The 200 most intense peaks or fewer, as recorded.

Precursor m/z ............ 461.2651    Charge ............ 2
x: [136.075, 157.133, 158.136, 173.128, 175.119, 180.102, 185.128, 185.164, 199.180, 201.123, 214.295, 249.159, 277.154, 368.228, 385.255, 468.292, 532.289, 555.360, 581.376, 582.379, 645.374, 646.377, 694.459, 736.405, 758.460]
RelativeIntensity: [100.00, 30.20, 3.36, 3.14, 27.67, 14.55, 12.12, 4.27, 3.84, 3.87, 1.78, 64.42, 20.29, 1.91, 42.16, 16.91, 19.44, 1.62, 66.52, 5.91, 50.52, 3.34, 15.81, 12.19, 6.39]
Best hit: YLLM[Oxidation]PIR
Match probability: 99%
Other contenders: nothing close
PTMs: oxidation on M4
Theoretical neutral mass: 920.5154 Da
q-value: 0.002
Observed mass: 920.516 Da
Order not shown by the fragments: P5-I6
Peak annotations:
* 136.08 = imm. Y
* 175.12 = y1
* 249.16 = a2
* 277.15 = b2
* 368.23 = y3-NH3
* 385.26 = y3
* 468.29 = y4-CH4SO
* 532.29 = y4
* 581.38 = y5-CH4SO
* 582.38 = y5-CH4SO 13C
* 645.37 = y5
* 646.38 = y5 13C
* 694.46 = y6-CH4SO
* 758.46 = y6

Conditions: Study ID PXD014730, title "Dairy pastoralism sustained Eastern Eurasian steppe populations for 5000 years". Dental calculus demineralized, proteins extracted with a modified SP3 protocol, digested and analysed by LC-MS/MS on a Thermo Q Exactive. The sample: organism: Homo sapiens (ancient); material: dental calculus; extract: demineralized, SP3 protein extraction. The protease here was trypsin. These spectra were measured on Q Exactive.